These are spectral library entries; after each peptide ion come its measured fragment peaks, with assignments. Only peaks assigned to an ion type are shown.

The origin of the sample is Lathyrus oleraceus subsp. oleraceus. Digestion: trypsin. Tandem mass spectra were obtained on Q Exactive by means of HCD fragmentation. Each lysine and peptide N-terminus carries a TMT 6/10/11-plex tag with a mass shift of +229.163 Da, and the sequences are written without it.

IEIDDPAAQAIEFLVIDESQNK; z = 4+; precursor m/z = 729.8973
120.081 15 F immonium
230.170 60 tag ion
315.258 9 a1
343.255 11 b1
376.276 13 y1
390.201 13 int IEF
472.298 22 b2
490.319 25 y2
601.354 11 y3-NH3
700.406 26 b4
705.410 14 y4
797.425 9 b5-H2O
815.435 100 b5
949.483 14 y6
983.526 14 b7
1054.554 19 b8
1253.661 14 b10
ID confidence: 99%

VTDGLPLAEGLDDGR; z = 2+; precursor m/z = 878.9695
112.087 9 R-NH3 immonium
158.092 19 y1-NH3
175.119 40 y1
183.149 17 int LP-CO
187.072 5 int EG
211.144 18 int LP
215.114 6 y2-NH3
230.170 100 tag ion
232.140 86 y2
282.182 10 int PLA
286.140 9 int DGL
301.244 30 a1
329.238 31 b1
330.139 6 y3-NH3
347.167 39 y3
430.287 10 b2
445.167 6 y4-NH3
545.313 48 b3
602.335 39 b4
632.299 19 y6
687.424 24 a5
715.420 24 b5
1042.514 9 y10
1212.623 10 y12
1213.630 14 y12 iso1
ID confidence: 99%